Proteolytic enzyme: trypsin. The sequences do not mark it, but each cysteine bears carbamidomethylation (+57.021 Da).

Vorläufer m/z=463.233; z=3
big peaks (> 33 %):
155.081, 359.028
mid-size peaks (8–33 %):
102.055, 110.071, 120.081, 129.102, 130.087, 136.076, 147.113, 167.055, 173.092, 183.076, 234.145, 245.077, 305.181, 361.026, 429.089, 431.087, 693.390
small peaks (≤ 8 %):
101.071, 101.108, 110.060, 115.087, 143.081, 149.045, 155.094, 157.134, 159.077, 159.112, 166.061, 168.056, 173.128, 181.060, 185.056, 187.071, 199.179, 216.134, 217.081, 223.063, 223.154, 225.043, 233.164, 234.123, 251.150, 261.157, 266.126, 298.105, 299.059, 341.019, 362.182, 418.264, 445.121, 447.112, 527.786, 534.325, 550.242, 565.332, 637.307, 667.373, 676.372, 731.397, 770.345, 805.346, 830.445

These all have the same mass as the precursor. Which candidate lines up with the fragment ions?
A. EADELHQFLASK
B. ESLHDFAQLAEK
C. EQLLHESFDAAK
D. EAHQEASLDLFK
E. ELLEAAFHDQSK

The answer is EADELHQFLASK, option A. The b and y ion matches total 7 for A, 2 for B, 1 for C, 1 for D and 2 for E.

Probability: 99%
Labelled peaks:
101.071,immonium Q
101.108,immonium K
102.055,a1
110.071,immonium H
120.081,immonium F
129.102,y1-H2O
130.087,y1-NH3
147.113,y1
173.092,a2
183.076,b2-H2O
216.134,y2-H2O
234.145,y2
298.105,b3-H2O
305.181,y3
418.264,y4
527.786,y9-H2O(2+)
565.332,y5
676.372,y6-NH3
693.390,y6
805.346,b7-H2O
830.445,y7